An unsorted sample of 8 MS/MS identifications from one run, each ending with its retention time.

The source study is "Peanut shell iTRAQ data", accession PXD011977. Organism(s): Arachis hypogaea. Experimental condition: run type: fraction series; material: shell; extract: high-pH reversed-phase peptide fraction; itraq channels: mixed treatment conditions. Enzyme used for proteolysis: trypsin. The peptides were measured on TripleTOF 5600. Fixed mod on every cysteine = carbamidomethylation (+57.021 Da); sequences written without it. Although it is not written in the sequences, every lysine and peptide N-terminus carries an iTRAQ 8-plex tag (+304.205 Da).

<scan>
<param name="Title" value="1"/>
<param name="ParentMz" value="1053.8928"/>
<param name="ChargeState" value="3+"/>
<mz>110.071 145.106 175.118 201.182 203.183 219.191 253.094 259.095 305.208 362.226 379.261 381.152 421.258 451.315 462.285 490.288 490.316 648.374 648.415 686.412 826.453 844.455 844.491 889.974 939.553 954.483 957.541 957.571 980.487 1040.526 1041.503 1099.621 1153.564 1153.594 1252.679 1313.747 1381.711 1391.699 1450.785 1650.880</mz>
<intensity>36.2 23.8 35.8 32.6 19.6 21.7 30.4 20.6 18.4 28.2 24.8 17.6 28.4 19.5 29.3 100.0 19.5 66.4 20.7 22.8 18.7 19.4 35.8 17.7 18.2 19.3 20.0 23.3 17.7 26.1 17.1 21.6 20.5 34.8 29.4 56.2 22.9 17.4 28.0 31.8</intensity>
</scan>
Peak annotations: y1 +R 175.12; y3 +FV 421.26; y5 +QV 648.37; y8 +NYD 1040.53; y9 +L 1153.59; y10 +V 1252.68; y11 +E 1381.71; b2 +GQ 490.29; b4 +PV 686.41; b6 +GT 844.49; b7 +I 957.57; b9 +AA 1099.62; b11 +VD 1313.75; b12 +H 1450.79; b15++ +QAE 889.97; b16++ +E 954.48; b7-H2O 939.55; internal DH 253.09; internal EE 259.10; internal DHQ 381.15; immonium H 110.07
Ranking:
1. GQPVGTIAAVDHQAEEVLNYDQVFVR | 0.99
RT (min): 50.6

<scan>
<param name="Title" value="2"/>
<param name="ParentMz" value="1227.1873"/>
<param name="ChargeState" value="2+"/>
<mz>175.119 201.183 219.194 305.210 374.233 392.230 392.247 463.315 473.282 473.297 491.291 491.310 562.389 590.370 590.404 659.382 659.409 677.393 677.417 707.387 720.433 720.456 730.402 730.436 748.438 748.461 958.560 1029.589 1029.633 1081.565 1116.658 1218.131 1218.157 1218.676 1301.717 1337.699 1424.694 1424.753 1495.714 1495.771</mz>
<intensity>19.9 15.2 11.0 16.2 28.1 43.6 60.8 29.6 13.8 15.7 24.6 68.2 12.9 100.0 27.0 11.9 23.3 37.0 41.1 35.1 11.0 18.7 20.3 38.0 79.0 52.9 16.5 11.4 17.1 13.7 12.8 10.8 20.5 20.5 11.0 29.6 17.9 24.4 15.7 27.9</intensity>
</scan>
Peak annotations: y1 +R 175.12; y6 707.39; y9 +FNI 1081.57; y12 +GQA 1337.70; y13 +S 1424.75; y14 +A 1495.77; b1 +S 392.25; b2 +V 491.31; b3 +V 590.37; b4 +S 677.42; b5 +A 748.46; b8 +PIA 1029.63; b9 +S 1116.66; b11 +GQ 1301.72; b2-H2O 473.30; b4-H2O 659.41; b5-H2O 730.44; a2 463.32; a3 562.39; a5 720.46; p-H2O++ 1218.16; p-NH3++ 1218.68
Ranking:
1. SVVSAPIASGQAFNIGNYVVR | 0.99
RT (min): 41.5

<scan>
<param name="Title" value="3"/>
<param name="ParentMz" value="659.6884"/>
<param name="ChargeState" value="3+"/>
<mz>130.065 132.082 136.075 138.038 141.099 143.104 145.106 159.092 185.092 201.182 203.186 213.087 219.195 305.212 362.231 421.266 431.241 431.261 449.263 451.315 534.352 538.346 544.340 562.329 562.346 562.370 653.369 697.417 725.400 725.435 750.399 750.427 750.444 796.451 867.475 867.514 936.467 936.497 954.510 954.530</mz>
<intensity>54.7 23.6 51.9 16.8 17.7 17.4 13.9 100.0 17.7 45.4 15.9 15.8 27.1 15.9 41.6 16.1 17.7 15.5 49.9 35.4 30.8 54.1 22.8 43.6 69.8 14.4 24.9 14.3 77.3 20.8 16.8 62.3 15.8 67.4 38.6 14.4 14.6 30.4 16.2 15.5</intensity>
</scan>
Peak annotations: y1 +K 451.32; y2 +S 538.35; y3 +D 653.37; y4 +P 750.43; b1 +G 362.23; b2 +S 449.26; b3 +I 562.35; b4 +Y 725.40; b5 +A 796.45; b6 +A 867.48; b7 +S 954.51; b3-H2O 544.34; b7-H2O 936.50; a2 421.27; a3 534.35; a4 697.42; internal SP 185.09; internal PD 213.09; immonium Y 136.08; immonium W 159.09; cleaved tag 305.21
Ranking:
1. GSIYAASWSPDSK | 0.99
RT (min): 18.0

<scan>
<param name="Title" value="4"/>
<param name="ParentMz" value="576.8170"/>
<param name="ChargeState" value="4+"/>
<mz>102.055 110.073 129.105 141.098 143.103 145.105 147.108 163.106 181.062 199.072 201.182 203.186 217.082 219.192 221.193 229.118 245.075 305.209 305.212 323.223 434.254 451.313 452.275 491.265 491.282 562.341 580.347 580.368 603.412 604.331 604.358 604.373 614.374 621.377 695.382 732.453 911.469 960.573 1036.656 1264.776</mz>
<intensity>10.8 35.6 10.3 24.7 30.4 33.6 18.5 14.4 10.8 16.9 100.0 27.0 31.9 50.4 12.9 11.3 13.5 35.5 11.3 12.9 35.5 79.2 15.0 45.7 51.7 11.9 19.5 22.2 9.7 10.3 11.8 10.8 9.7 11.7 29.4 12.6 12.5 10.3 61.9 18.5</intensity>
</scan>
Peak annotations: y1 +K 451.31; y2 +E 580.37; y3 +D 695.38; y5 +SE 911.47; b1 +E 434.25; b2 +G 491.28; b3 +L 604.36; b4 +K 1036.66; b6 +LD 1264.78; y2-H2O 562.34; internal GLK 603.41; immonium E 102.06; cleaved tag 305.21
Ranking:
1. EGLKLDESEDEK | 0.99
RT (min): 9.9

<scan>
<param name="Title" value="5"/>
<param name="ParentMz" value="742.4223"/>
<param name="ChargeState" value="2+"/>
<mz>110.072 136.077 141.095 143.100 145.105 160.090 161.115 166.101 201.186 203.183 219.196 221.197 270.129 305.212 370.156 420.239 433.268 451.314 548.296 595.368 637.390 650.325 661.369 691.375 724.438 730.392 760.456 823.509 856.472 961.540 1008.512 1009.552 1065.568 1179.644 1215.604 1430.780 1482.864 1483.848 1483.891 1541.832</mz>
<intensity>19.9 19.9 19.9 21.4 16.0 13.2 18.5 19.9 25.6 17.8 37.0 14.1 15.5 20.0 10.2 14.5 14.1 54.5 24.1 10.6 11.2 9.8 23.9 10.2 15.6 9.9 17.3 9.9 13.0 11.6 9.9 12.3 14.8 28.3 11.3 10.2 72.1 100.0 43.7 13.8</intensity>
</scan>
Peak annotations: y1 +K 451.31; y2 +W 637.39; y3 +S 724.44; y4 +V 823.51; b1 +Q 433.27; b2 +D 548.30; b3 +L 661.37; b4 +V 760.46; cleaved tag 305.21
Ranking:
1. QDLVSWK | 0.99
RT (min): 18.6

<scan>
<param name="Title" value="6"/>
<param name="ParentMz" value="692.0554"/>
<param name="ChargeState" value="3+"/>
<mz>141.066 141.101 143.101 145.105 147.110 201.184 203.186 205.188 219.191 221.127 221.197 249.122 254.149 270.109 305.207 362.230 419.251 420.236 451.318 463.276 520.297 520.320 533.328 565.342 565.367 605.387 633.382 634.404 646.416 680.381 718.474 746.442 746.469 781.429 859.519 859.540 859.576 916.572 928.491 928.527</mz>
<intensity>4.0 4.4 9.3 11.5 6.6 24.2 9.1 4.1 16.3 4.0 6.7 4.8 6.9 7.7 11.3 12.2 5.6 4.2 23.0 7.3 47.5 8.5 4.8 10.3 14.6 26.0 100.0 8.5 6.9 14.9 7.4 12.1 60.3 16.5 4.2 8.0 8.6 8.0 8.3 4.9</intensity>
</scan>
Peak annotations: y1 +K 451.32; y2 +N 565.37; y3 +D 680.38; y4 +T 781.43; y5 +F 928.49; b1 +G 362.23; b2 +T 463.28; b3 +G 520.30; b4 +L 633.38; b5 +I 746.47; b6 +L 859.54; b7 +G 916.57; a4 605.39; a5 718.47; internal FT-CO 221.13; internal FT 249.12; cleaved tag 305.21
Ranking:
1. GTGLILGTEFTDNK | 0.99
RT (min): 27.7

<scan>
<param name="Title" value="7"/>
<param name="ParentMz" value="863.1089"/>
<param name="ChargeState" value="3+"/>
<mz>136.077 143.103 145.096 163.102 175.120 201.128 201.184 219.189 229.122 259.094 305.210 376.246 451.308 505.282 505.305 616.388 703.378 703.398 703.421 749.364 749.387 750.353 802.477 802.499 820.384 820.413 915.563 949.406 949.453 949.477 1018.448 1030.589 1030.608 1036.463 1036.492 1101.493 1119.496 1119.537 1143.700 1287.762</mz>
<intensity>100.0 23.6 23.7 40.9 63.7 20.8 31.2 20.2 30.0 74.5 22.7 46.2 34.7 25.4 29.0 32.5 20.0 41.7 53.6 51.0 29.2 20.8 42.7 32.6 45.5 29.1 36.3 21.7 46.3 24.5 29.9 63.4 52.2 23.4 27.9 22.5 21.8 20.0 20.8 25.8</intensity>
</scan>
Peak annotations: y1 +R 175.12; y5 616.39; y6 +S 703.42; y7 +V 802.48; y8 +L 915.56; y9 +D 1030.59; b1 +A 376.25; b4 +EED 749.36; b5 +A 820.41; b6 +E 949.45; b7 +S 1036.46; b7-H2O 1018.45; b8-H2O 1119.50; internal EE 259.09; immonium Y 136.08
Ranking:
1. AEEDAESTYGSIDLVSSIIQR | 0.99
RT (min): 48.5

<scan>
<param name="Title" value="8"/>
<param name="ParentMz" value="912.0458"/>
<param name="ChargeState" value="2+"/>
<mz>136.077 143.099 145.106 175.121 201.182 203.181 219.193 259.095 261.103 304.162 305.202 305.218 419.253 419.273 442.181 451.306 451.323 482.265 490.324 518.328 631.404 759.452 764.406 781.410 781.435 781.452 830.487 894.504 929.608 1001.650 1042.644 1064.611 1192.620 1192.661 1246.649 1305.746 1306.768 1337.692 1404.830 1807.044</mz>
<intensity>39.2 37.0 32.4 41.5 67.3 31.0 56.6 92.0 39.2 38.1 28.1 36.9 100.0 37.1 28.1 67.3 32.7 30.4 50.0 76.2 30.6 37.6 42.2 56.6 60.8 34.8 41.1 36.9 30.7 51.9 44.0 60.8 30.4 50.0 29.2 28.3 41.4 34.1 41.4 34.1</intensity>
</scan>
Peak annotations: y1 +R 175.12; y7 781.44; y8 +I 894.50; y10 +AV 1064.61; y11 +Q 1192.66; y12 +L 1305.75; y13 +V 1404.83; b1 +N 419.25; b2 +V 518.33; b3 +L 631.40; b4 +Q 759.45; b5 +A 830.49; b7 +VI 1042.64; y4-NH3 482.27; y7-NH3 764.41; b10-H2O 1306.77; a2 490.32
Ranking:
1. NVLQAVIPNAPNLR | 0.99
RT (min): 33.7